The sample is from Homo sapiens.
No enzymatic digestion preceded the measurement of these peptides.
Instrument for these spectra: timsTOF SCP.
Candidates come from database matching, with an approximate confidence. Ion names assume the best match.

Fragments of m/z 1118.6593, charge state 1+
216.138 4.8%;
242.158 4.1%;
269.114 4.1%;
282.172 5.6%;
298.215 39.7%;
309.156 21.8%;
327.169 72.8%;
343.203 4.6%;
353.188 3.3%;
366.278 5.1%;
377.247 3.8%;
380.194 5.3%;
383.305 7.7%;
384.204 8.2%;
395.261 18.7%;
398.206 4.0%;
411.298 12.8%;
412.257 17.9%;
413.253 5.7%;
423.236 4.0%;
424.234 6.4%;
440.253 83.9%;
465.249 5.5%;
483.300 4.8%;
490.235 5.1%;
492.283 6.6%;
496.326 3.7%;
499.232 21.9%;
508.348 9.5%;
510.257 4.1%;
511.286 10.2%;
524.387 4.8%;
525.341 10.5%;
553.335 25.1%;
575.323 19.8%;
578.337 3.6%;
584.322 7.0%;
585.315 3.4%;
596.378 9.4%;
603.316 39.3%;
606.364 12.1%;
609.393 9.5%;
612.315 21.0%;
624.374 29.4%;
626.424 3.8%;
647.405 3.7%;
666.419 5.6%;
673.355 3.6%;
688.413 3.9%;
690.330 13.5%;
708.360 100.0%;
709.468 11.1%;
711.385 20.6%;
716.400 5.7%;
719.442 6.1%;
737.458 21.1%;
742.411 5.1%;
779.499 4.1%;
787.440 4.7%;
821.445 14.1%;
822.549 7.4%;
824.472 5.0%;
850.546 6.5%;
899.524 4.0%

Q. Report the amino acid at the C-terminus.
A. Serine, symbol S.

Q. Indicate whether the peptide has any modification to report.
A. None.

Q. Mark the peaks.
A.
* 269.114 = y_2
* 510.257 = y_4
* 708.360 = y_6
* 821.445 = y_7
* 298.215 = b_3
* 411.298 = b_4
* 508.348 = b_5
* 609.393 = b_6
* 737.458 = b_7
* 850.546 = b_8
* 719.442 = b_7-H2O
* 383.305 = a_4
* 709.468 = a_7
* 822.549 = a_8
* 309.156 = int(PTQ-H2O)
* 327.169 = int(PTQ)
* 343.203 = int(TQI)
* 440.253 = int(LPTQ)
* 603.316 = int(PTQIY)

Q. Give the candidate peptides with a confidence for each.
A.
1. ALLLPTQIYS: high, 99%
Probably mixed in: FVHDLVLYL [z=1] - b_3 384.204, b_4 499.232, b_5 612.315, b_6 711.385, b_7 824.472